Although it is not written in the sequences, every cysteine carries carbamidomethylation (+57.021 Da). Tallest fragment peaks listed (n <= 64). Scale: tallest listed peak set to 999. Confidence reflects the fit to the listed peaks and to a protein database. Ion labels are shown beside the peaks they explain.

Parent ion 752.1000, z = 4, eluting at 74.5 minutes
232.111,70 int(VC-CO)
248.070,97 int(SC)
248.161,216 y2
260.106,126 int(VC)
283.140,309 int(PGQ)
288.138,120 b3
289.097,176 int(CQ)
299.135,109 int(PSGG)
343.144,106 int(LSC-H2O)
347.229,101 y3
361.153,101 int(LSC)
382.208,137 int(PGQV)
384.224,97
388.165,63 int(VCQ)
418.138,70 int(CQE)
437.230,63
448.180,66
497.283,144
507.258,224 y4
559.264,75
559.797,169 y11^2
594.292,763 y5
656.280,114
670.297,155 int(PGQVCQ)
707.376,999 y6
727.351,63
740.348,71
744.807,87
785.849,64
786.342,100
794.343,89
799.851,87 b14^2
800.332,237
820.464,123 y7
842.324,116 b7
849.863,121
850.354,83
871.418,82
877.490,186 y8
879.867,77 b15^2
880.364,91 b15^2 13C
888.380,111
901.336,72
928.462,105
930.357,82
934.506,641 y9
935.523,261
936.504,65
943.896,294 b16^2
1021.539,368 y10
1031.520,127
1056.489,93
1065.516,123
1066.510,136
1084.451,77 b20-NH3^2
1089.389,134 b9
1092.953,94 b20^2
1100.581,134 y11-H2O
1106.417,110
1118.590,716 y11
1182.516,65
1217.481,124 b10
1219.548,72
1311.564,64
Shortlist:
1. GMVCQEHSCKPGQVCQPSGGILSCVTK with an M+1 precursor (prob. 90%)
Modified residues: only the fixed ones
Molecular formula: C121H202N38O41S5
Calculated monoisotopic mass: 3003.3493 Da
Share of listed intensity explained: 71%
Backbone bonds with an ion: 16 of 26
Precursor neutral mass: 3004.371 Da (M+1 peak)

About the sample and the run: Organism: Homo sapiens. Enzyme used for proteolysis: trypsin. Frag. method: HCD.